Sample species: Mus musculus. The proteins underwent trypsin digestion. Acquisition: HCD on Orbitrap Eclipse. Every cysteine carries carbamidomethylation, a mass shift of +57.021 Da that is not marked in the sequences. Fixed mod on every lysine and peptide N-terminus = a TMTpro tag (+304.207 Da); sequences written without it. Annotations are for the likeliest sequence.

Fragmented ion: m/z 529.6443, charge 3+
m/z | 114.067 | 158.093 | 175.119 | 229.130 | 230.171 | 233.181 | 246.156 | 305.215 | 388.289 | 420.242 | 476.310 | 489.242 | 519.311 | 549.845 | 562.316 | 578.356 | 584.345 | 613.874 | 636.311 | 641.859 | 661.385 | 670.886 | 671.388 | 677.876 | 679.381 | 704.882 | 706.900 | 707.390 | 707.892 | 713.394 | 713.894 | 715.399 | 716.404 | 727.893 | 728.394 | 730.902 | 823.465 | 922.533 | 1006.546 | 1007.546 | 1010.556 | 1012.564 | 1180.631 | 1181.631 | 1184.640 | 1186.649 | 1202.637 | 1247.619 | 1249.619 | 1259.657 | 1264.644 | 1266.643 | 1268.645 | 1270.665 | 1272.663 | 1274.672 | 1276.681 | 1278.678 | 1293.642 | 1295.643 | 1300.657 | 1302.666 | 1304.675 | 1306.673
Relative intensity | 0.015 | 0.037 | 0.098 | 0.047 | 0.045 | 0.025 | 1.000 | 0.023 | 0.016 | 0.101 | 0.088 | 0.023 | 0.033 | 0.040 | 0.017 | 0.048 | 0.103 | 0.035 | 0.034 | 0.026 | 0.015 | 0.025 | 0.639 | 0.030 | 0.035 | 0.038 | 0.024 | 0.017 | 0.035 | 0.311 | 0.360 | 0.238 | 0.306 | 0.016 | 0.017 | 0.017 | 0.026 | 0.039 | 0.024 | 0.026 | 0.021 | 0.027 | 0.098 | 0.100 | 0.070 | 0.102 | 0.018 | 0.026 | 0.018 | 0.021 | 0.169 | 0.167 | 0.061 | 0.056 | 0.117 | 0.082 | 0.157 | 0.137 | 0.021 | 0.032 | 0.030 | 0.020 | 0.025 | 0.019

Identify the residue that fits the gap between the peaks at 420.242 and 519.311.
gap=99.069; residue=valine (V); residue mass=99.068

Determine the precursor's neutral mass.
Subtract 1.00728 from the m/z and multiply the result by 3: 1585.911 Da.

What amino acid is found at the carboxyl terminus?
R (arginine).

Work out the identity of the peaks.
{"y1 +R": 175.119, "y2 +A": 246.156, "y5 +GAD": 489.242, "y6 +F": 636.311, "y8++ +VK": 584.345, "b1 +D": 420.242, "b2 +V": 519.311, "b3++ +K": 476.310, "b4++ +F": 549.845, "b5++ +G": 578.356, "b6++ +A": 613.874, "b7++ +D": 671.388, "b8++ +A": 706.900, "y1-NH3": 158.093, "y2-NH3": 229.130, "whole tag": 305.215}

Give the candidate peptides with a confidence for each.
DVKFGADAR
Certainty: near certain
Alternatives: none found

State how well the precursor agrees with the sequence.
m/z (calc) = 529.6431; error = +2.4 ppm.

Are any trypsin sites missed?
After K3; 1 in total.

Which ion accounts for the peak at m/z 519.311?
The peak at m/z 519.311 belongs to b2, i.e. the first 2 residues (DV), charge 1+.

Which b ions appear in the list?
b1, b2, b3, b4, b5, b6, b7 and b8.